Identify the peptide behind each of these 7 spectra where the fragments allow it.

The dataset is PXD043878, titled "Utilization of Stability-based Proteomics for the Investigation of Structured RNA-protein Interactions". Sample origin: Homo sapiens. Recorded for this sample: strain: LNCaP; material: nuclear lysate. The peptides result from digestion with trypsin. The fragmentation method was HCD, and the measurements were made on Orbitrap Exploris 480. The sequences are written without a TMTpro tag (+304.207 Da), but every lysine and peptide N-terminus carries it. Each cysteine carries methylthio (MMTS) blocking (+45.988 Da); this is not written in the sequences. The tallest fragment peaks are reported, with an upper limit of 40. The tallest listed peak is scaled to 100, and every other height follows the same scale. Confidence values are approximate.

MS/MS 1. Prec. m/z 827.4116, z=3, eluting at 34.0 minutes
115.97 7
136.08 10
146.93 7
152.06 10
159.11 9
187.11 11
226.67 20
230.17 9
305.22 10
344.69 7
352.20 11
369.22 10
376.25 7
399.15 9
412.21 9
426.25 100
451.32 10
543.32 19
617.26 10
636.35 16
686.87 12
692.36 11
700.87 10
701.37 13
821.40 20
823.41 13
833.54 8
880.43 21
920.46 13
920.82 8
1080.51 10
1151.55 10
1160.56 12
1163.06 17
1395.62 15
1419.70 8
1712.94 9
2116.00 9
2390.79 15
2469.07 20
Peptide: LRELGPDGEEAEGPGAGDGPPR
Estimated probability: 90%
Could also be: n/a
Modifications: only the fixed ones
Calculated mass: 2479.2264 Da
Precursor error: -5.4 ppm
Intensity explained: 50%
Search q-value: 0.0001
Residues the ladder does not order: L1-D7, G8-E9, A11-E12, P14-D18, P20-R22
Explained peaks:
115.97 7 unknown
136.08 10 unknown
146.93 7 unknown
152.06 10 unknown
159.11 9 unknown
187.11 11 unknown
226.67 20 unknown
230.17 9 unknown
305.22 10 cleaved tag
344.69 7 unknown
352.20 11 y3-NH3
369.22 10 y3
376.25 7 unknown
399.15 9 int. PDGE
412.21 9 y9²⁺
426.25 100 y4
451.32 10 unknown
543.32 19 b7²⁺
617.26 10 unknown
636.35 16 b9²⁺
686.87 12 unknown
692.36 11 b10-NH3²⁺
700.87 10 b10²⁺
701.37 13 b10²⁺ iso1
821.40 20 unknown
823.41 13 y9
833.54 8 unknown
880.43 21 y10
920.46 13 unknown
920.82 8 unknown
1080.51 10 y12
1151.55 10 unknown
1160.56 12 unknown
1163.06 17 unknown
1395.62 15 y15
1419.70 8 unknown
1712.94 9 unknown
2116.00 9 unknown
2390.79 15 unknown
2469.07 20 unknown

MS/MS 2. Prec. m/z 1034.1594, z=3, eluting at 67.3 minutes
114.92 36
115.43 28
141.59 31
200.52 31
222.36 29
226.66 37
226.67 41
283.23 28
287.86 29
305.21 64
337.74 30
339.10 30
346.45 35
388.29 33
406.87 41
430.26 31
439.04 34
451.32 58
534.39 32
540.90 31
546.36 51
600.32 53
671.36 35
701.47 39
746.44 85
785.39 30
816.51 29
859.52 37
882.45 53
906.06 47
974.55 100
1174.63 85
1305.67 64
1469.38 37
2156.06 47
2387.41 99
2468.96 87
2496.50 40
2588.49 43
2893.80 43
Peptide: LQEALDAEMLEDEAGGGGAGPGGACK
Estimated probability: 90%
Could also be: n/a
Modifications: only the fixed ones
Calculated mass: 3099.4808 Da
Precursor error: -7.9 ppm
Intensity explained: 39%
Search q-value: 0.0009
Residues the ladder does not order: L1-Q2, E3-A4, A7-E8, L10-G20
Explained peaks:
114.92 36 unknown
115.43 28 unknown
141.59 31 unknown
200.52 31 unknown
222.36 29 unknown
226.66 37 unknown
226.67 41 unknown
283.23 28 unknown
287.86 29 unknown
305.21 64 cleaved tag
337.74 30 unknown
339.10 30 unknown
346.45 35 unknown
388.29 33 unknown
406.87 41 unknown
430.26 31 unknown
439.04 34 unknown
451.32 58 y1
534.39 32 unknown
540.90 31 unknown
546.36 51 b2
600.32 53 y2
671.36 35 y3
701.47 39 unknown
746.44 85 b4
785.39 30 y5
816.51 29 unknown
859.52 37 b5
882.45 53 y6
906.06 47 unknown
974.55 100 b6
1174.63 85 b8
1305.67 64 b9
1469.38 37 unknown
2156.06 47 unknown
2387.41 99 unknown
2468.96 87 unknown
2496.50 40 unknown
2588.49 43 unknown
2893.80 43 unknown

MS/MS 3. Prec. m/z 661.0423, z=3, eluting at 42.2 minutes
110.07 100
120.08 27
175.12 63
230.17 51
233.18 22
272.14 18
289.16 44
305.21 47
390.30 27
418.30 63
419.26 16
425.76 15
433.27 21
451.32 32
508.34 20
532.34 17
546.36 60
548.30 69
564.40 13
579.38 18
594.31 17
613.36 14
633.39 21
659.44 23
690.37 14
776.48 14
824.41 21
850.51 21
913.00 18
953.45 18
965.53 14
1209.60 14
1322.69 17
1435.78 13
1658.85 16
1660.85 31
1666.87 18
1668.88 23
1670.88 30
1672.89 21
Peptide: LQLLEDDKENR
Estimated probability: 99%
Could also be: n/a
Modifications: only the fixed ones
Calculated mass: 1980.1137 Da
Precursor error: -4.4 ppm
Intensity explained: 39%
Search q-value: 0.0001
Residues the ladder does not order: E5-D6, K8-E9
Explained peaks:
110.07 100 unknown
120.08 27 unknown
175.12 63 y1
230.17 51 unknown
233.18 22 unknown
272.14 18 y2-NH3
289.16 44 y2
305.21 47 cleaved tag
390.30 27 a1
418.30 63 b1
419.26 16 unknown
425.76 15 y4²⁺
433.27 21 unknown
451.32 32 unknown
508.34 20 unknown
532.34 17 unknown
546.36 60 b2
548.30 69 unknown
564.40 13 unknown
579.38 18 unknown
594.31 17 unknown
613.36 14 unknown
633.39 21 unknown
659.44 23 b3
690.37 14 unknown
776.48 14 unknown
824.41 21 unknown
850.51 21 y4
913.00 18 unknown
953.45 18 unknown
965.53 14 y5
1209.60 14 y7
1322.69 17 y8
1435.78 13 y9
1658.85 16 unknown
1660.85 31 unknown
1666.87 18 unknown
1668.88 23 unknown
1670.88 30 unknown
1672.89 21 unknown

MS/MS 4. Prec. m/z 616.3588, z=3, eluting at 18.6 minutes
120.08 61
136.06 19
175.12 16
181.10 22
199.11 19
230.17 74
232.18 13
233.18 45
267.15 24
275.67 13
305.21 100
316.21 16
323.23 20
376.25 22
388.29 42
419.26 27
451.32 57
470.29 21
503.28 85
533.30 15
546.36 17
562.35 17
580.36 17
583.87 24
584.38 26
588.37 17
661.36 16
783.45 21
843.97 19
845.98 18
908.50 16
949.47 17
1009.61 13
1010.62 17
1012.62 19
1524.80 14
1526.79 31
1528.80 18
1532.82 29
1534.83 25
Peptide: SKDQAEEK
Estimated probability: 90%
Could also be: n/a
Modifications: only the fixed ones
Calculated mass: 1846.0618 Da
Precursor error: -3.9 ppm
Intensity explained: 21%
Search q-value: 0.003
Residues the ladder does not order: S1-D3, Q4-E6
Explained peaks:
120.08 61 unknown
136.06 19 unknown
175.12 16 unknown
181.10 22 unknown
199.11 19 unknown
230.17 74 unknown
232.18 13 unknown
233.18 45 unknown
267.15 24 unknown
275.67 13 unknown
305.21 100 cleaved tag
316.21 16 unknown
323.23 20 unknown
376.25 22 unknown
388.29 42 unknown
419.26 27 unknown
451.32 57 y1
470.29 21 b3²⁺
503.28 85 unknown
533.30 15 unknown
546.36 17 unknown
562.35 17 y2-H2O
580.36 17 y2
583.87 24 unknown
584.38 26 unknown
588.37 17 unknown
661.36 16 unknown
783.45 21 unknown
843.97 19 unknown
845.98 18 unknown
908.50 16 y5
949.47 17 unknown
1009.61 13 unknown
1010.62 17 unknown
1012.62 19 unknown
1524.80 14 unknown
1526.79 31 unknown
1528.80 18 unknown
1532.82 29 unknown
1534.83 25 unknown

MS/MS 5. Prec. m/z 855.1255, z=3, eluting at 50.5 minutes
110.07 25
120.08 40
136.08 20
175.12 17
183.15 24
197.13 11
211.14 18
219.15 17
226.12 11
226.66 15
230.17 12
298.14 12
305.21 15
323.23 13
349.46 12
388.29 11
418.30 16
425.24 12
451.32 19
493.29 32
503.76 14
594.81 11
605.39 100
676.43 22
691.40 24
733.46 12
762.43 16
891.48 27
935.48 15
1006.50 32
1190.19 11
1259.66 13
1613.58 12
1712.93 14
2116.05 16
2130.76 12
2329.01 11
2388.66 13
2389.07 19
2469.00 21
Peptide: STPTAEDVTAPLVDEGAPGK
Estimated probability: 90%
Could also be: n/a
Modifications: only the fixed ones
Calculated mass: 2562.3674 Da
Precursor error: -5.0 ppm
Intensity explained: 42%
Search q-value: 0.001
Residues the ladder does not order: S1-T2, P3-T4, V8-E15, P18-G19
Explained peaks:
110.07 25 unknown
120.08 40 unknown
136.08 20 unknown
175.12 17 unknown
183.15 24 unknown
197.13 11 unknown
211.14 18 unknown
219.15 17 unknown
226.12 11 int. GAP
226.66 15 unknown
230.17 12 unknown
298.14 12 unknown
305.21 15 cleaved tag
323.23 13 unknown
349.46 12 unknown
388.29 11 unknown
418.30 16 unknown
425.24 12 int. PLVD
451.32 19 y1
493.29 32 b2
503.76 14 unknown
594.81 11 unknown
605.39 100 y3
676.43 22 y4
691.40 24 b4
733.46 12 y5
762.43 16 b5
891.48 27 b6
935.48 15 unknown
1006.50 32 b7
1190.19 11 unknown
1259.66 13 unknown
1613.58 12 unknown
1712.93 14 unknown
2116.05 16 unknown
2130.76 12 unknown
2329.01 11 unknown
2388.66 13 unknown
2389.07 19 unknown
2469.00 21 unknown

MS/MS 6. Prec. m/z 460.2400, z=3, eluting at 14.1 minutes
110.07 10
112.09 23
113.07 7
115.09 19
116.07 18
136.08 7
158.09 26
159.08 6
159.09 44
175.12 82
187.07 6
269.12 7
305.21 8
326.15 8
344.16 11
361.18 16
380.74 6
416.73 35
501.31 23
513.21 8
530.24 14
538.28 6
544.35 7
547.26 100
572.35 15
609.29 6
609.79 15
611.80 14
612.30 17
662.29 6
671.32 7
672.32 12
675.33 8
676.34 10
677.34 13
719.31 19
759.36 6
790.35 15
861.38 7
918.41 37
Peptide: RGAAGDWGER
Estimated probability: 99%
Could also be: n/a
Modifications: only the fixed ones
Calculated mass: 1377.7074 Da
Precursor error: -6.7 ppm
Intensity explained: 71%
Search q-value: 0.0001
Residues the ladder does not order: none
Explained peaks:
110.07 10 unknown
112.09 23 R-NH3 immonium
113.07 7 unknown
115.09 19 unknown
116.07 18 unknown
136.08 7 unknown
158.09 26 y1-NH3
159.08 6 int. GE-CO
159.09 44 W immonium
175.12 82 y1
187.07 6 int. GE
269.12 7 unknown
305.21 8 cleaved tag
326.15 8 unknown
344.16 11 y3-NH3
361.18 16 y3
380.74 6 unknown
416.73 35 b6²⁺
501.31 23 b2-NH3
513.21 8 unknown
530.24 14 y4-NH3
538.28 6 b8²⁺
544.35 7 unknown
547.26 100 y4
572.35 15 b3-NH3
609.29 6 unknown
609.79 15 unknown
611.80 14 unknown
612.30 17 unknown
662.29 6 y5
671.32 7 unknown
672.32 12 unknown
675.33 8 unknown
676.34 10 unknown
677.34 13 unknown
719.31 19 y6
759.36 6 unknown
790.35 15 y7
861.38 7 y8
918.41 37 y9

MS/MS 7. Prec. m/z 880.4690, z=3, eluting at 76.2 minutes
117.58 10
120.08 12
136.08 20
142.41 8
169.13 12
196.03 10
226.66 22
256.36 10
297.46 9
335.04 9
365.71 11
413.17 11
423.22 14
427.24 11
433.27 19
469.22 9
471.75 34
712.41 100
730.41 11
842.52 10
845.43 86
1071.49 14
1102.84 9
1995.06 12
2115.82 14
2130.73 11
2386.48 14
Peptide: GAPAEDPVFTILAPEDPPVPFR
Estimated probability: 60%
Could also be: n/a
Explained peaks:
117.58 10 unknown
120.08 12 F immonium
136.08 20 unknown
142.41 8 unknown
169.13 12 unknown
196.03 10 unknown
226.66 22 unknown
256.36 10 unknown
297.46 9 unknown
335.04 9 unknown
365.71 11 unknown
413.17 11 int. PAED
423.22 14 unknown
427.24 11 unknown
433.27 19 b2
469.22 9 unknown
471.75 34 unknown
712.41 100 y6
730.41 11 b5
842.52 10 unknown
845.43 86 b6
1071.49 14 unknown
1102.84 9 unknown
1995.06 12 unknown
2115.82 14 unknown
2130.73 11 unknown
2386.48 14 unknown